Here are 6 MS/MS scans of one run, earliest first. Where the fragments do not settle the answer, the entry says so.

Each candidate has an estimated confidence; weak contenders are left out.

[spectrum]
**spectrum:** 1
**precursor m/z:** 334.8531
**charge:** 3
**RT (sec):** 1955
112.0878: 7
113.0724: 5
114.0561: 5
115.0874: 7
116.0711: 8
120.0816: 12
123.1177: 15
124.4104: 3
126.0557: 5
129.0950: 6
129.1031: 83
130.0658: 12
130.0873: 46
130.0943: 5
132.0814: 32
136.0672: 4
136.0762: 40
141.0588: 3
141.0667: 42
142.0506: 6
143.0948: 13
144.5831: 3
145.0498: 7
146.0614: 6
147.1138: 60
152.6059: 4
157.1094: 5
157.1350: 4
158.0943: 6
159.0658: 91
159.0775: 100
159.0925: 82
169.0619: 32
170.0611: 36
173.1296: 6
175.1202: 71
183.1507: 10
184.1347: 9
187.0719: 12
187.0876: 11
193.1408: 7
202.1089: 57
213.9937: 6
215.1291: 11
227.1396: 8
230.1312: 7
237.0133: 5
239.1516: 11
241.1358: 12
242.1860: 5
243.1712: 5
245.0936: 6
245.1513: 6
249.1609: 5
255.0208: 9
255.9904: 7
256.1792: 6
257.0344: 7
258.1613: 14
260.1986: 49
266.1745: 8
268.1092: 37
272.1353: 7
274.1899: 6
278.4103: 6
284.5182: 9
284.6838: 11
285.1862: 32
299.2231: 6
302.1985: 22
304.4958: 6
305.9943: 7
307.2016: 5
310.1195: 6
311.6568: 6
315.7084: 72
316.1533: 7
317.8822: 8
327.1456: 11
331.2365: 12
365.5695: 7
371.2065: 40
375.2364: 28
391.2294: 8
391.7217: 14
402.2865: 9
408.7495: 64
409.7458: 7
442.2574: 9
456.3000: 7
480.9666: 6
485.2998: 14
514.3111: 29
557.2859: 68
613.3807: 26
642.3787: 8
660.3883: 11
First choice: DAWVRDIK
Probability: 70%
Could also be: WIEQWIK (10%)
Fragment assignments for the first candidate:
112.0878  imm(R-NH3)
129.1031  y1-H2O
130.0873  y1-NH3
147.1138  y1
159.0775  a2
159.0925  imm(W)
169.0619  b2-H2O
187.0719  b2
242.1860  y2-H2O
243.1712  y2-NH3
260.1986  y2
371.2065  internal-VRD
442.2574  internal-WVR
557.2859  internal-WVRD

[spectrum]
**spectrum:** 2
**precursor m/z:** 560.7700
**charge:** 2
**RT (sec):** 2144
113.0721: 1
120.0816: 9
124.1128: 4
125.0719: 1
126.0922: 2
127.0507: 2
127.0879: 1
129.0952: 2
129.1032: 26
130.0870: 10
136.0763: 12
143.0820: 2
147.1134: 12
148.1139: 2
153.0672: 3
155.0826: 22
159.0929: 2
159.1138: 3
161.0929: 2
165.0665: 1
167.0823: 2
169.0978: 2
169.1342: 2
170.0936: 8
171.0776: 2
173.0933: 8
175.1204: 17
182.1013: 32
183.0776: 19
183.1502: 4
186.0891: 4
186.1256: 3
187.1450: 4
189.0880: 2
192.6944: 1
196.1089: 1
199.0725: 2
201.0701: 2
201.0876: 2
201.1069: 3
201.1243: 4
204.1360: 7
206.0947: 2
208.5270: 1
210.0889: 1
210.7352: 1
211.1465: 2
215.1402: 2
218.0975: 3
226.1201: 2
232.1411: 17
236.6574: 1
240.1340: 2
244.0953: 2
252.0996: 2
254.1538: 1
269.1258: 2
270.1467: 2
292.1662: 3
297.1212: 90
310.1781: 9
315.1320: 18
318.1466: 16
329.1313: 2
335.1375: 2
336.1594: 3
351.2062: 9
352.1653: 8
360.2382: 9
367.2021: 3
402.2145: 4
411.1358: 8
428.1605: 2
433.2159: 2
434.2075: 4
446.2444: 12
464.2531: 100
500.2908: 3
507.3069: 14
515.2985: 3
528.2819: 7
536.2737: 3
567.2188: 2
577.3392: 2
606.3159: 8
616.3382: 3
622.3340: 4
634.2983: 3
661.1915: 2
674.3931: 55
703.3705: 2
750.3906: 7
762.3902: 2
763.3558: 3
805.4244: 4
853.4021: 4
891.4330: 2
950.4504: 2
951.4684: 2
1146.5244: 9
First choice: EANMPLPGYK as its M+1 isotope
Probability: 90%
Could also be: -
Fragment assignments:
127.0879  internal-PG-CO
129.1032  y1-H2O
130.0870  y1-NH3
136.0763  imm(Y)
147.1134  y1
155.0826  internal-PG
173.0933  a2
183.0776  b2-H2O
183.1502  internal-PL-CO
186.0891  internal-AN
201.0876  b2
211.1465  internal-PL
292.1662  y2-H2O
297.1212  b3-H2O
310.1781  y2
315.1320  b3
318.1466  internal-PGY
367.2021  y3
428.1605  b4-H2O
446.2444  y4-H2O
464.2531  y4
528.2819  internal-PLPGY
577.3392  y5
674.3931  y6
805.4244  y7

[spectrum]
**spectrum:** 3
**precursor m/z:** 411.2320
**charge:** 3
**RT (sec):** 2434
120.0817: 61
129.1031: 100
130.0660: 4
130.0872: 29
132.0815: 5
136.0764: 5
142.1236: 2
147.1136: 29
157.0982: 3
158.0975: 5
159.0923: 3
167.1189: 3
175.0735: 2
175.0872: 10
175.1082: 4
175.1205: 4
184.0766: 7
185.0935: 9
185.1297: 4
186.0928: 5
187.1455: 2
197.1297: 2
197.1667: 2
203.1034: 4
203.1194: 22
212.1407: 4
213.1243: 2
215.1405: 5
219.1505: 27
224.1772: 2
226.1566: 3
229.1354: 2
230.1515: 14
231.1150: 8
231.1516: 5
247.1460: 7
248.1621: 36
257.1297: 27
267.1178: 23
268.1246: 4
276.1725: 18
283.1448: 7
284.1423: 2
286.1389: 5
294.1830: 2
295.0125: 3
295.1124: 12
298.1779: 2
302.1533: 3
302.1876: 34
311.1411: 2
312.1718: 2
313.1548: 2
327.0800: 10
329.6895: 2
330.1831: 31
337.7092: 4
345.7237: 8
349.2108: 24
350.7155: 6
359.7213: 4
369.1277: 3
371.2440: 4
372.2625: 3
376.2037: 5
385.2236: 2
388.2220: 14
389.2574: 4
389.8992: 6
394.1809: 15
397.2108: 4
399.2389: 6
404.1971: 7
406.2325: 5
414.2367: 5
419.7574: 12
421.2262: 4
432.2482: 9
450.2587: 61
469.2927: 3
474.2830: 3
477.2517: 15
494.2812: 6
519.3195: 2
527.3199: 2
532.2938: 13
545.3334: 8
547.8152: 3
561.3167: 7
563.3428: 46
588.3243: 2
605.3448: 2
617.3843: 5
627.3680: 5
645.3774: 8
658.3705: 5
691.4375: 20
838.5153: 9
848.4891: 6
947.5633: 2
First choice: M(+15.99)FVFKITTTK
Probability: 99%
Could also be: -
Fragment assignments:
120.0817  imm(F)
129.1031  y1-H2O
130.0872  y1-NH3
147.1136  y1
175.1082  y3++
185.0935  internal-TT-H2O
187.1455  internal-IT-CO
197.1297  internal-IT-H2O
203.1034  internal-TT
215.1405  internal-IT
219.1505  internal-FV-CO
230.1515  y2-H2O
231.1150  b2-CH4SO
247.1460  internal-FV
248.1621  y2
267.1178  a2
276.1725  internal-FK
295.1124  b2
330.1831  b3-CH4SO
337.7092  y6-NH3++
349.2108  y3
389.2574  internal-FKI
389.8992  precursor-CH4SO+++
394.1809  b3
419.7574  y7++
432.2482  y4-H2O
450.2587  y4
469.2927  y8++
477.2517  b4-CH4SO
545.3334  y5-H2O
563.3428  y5
605.3448  b5-CH4SO
691.4375  y6
838.5153  y7

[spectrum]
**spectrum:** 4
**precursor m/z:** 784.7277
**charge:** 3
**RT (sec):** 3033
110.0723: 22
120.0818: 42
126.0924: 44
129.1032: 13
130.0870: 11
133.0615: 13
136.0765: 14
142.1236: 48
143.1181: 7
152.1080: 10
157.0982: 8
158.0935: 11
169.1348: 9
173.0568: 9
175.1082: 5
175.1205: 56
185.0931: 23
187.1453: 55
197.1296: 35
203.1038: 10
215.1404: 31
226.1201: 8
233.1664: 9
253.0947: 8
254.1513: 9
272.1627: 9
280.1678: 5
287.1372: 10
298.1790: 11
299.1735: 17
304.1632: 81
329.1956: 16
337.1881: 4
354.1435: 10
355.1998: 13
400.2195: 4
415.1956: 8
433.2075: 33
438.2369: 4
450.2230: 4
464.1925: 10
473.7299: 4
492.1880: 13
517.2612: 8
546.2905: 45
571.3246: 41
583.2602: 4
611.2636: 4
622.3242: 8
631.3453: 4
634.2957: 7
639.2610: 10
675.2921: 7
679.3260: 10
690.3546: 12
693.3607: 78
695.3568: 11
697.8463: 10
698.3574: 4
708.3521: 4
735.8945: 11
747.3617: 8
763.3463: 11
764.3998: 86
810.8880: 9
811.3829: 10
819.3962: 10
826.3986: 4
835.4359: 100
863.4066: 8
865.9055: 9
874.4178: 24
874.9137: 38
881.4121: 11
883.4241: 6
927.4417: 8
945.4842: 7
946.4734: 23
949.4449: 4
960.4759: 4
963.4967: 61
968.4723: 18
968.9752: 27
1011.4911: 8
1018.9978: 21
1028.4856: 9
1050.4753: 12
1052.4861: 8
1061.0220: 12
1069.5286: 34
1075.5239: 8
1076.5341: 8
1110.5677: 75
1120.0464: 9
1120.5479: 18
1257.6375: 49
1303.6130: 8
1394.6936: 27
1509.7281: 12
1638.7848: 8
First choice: ITTTK(+42.01)QQDHFFQAAFLEER
Probability: 99%
Could also be: -
Fragment assignments:
110.0723  imm(H)
120.0818  imm(F)
126.0924  imm(K(ac)-NH3)
143.1181  imm(K(ac))
158.0935  y1-NH3
175.1082  internal-TT-CO
175.1205  y1
185.0931  internal-TT-H2O
187.1453  a2
197.1296  b2-H2O
203.1038  internal-TT
215.1404  b2
253.0947  internal-DH
254.1513  internal-TK(+42.01)-H2O
272.1627  internal-TK(+42.01)
287.1372  y2-NH3
298.1790  b3-H2O
299.1735  internal-K(+42.01)Q
304.1632  y2
400.2195  internal-TK(+42.01)Q
415.1956  y3-H2O
433.2075  y3
546.2905  y4
693.3607  y5
695.3568  b11++
697.8463  y11++
747.3617  y6-NH3
764.3998  y6
810.8880  y13-NH3++
811.3829  y13-NH3++ 13C
819.3962  y13++
835.4359  y7
874.4178  y14-H2O++
874.9137  y14-NH3++
883.4241  y14++
945.4842  y8-H2O
946.4734  y8-NH3
963.4967  y8
968.4723  y15++
968.9752  y15++ 13C
1018.9978  y16++
1061.0220  y17-NH3++
1069.5286  y17++
1110.5677  y9
1120.0464  y18++
1120.5479  y18++ 13C
1257.6375  y10
1394.6936  y11
1509.7281  y12

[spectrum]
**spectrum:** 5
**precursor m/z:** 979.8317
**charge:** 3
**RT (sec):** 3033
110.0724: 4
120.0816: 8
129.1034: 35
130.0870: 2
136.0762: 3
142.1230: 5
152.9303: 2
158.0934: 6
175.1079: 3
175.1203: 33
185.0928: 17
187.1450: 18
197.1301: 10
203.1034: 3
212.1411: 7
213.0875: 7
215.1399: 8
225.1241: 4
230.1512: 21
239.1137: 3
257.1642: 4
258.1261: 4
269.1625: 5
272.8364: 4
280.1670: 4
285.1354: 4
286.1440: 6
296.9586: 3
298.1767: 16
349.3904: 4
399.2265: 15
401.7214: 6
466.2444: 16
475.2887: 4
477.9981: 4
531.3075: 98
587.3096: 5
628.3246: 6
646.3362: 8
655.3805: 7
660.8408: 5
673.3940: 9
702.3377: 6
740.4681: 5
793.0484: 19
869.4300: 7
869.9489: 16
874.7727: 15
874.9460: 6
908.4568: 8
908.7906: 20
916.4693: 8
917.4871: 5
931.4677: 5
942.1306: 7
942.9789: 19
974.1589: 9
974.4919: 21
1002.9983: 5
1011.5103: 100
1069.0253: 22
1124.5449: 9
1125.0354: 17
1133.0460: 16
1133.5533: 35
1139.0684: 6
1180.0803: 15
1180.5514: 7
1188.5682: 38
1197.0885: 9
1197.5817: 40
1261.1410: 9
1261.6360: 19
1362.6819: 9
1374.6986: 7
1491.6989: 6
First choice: ITTTKQQDHFFQAAFLEERDAWVR
Probability: 99%
Could also be: -
Fragment assignments:
110.0724  imm(H)
120.0816  imm(F)
158.0934  y1-NH3
175.1079  internal-TT-CO
175.1203  y1
185.0928  internal-TT-H2O
187.1450  a2
197.1301  b2-H2O
203.1034  internal-TT
212.1411  internal-TK-H2O
215.1399  b2
230.1512  internal-TK
257.1642  y2-NH3
258.1261  internal-AW
285.1354  internal-HF
298.1767  b3-H2O
399.2265  b4-H2O
401.7214  y6++
466.2444  y7++
531.3075  y4
587.3096  y9++
628.3246  y5-H2O
646.3362  y5
655.3805  b6-H2O
660.8408  y10++
673.3940  b6
874.7727  y21+++
908.4568  y22+++
908.7906  y22+++ 13C
916.4693  b8
931.4677  y7
942.9789  y15++
974.1589  precursor-NH3+++
974.4919  precursor-NH3+++ 13C
1002.9983  y16-NH3++
1011.5103  y16++
1069.0253  y17++
1124.5449  y18-NH3++
1133.0460  y18++
1133.5533  y18++ 13C
1188.5682  y19-NH3++
1197.0885  y19++
1261.1410  y20++
1261.6360  y20++ 13C
1374.6986  y11-NH3

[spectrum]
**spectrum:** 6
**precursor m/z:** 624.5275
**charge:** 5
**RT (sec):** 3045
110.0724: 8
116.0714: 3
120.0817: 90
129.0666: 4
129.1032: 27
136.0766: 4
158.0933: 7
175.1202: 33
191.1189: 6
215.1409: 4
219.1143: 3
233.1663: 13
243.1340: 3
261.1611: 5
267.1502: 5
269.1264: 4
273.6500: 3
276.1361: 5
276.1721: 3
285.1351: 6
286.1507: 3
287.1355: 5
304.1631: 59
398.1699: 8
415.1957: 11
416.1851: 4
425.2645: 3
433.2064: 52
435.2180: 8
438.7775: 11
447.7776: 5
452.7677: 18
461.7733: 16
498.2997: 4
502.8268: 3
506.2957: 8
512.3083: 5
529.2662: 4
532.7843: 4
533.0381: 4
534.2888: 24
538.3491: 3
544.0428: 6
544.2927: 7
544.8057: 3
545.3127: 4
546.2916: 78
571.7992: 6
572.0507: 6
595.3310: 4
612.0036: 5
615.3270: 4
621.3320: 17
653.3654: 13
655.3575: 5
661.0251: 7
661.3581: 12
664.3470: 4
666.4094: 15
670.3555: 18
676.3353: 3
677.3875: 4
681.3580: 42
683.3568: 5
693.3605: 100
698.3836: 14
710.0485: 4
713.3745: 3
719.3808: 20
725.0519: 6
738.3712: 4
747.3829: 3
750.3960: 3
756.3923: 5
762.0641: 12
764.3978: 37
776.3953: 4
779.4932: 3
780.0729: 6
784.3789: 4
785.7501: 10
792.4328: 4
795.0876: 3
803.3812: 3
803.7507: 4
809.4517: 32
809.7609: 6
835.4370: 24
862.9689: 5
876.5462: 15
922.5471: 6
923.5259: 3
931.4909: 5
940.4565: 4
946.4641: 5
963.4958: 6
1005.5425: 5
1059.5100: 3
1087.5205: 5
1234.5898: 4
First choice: RMFVFKITTTKQQDHFFQAAFLEER
Probability: 99%
Could also be: -
Fragment assignments:
110.0724  imm(H)
120.0817  imm(F)
158.0933  y1-NH3
175.1202  y1
191.1189  internal-AF-CO
215.1409  internal-IT
219.1143  internal-AF
233.1663  internal-FL-CO
243.1340  internal-LE
261.1611  internal-FL
273.6500  y4++
276.1361  internal-FQ
276.1721  internal-FK
285.1351  internal-HF
286.1507  y2-H2O
287.1355  y2-NH3
304.1631  y2
415.1957  y3-H2O
416.1851  y3-NH3
433.2064  y3
435.2180  b3
452.7677  b7-H2O++
461.7733  b7++
506.2957  a4
529.2662  y4-NH3
534.2888  b4
546.2916  y4
621.3320  b15+++
653.3654  a5
670.3555  b16+++
676.3353  y5-NH3
677.3875  b11++
681.3580  b5
693.3605  y5
719.3808  b17+++
762.0641  b18+++
764.3978  y6
785.7501  b19+++
792.4328  b6-NH3
809.4517  b6
835.4370  y7
862.9689  b14++
922.5471  b7
931.4909  b15++
946.4641  y8-NH3
963.4958  y8

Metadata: Material from Homo sapiens was analysed. The protease used was trypsin. Fragmented using HCD.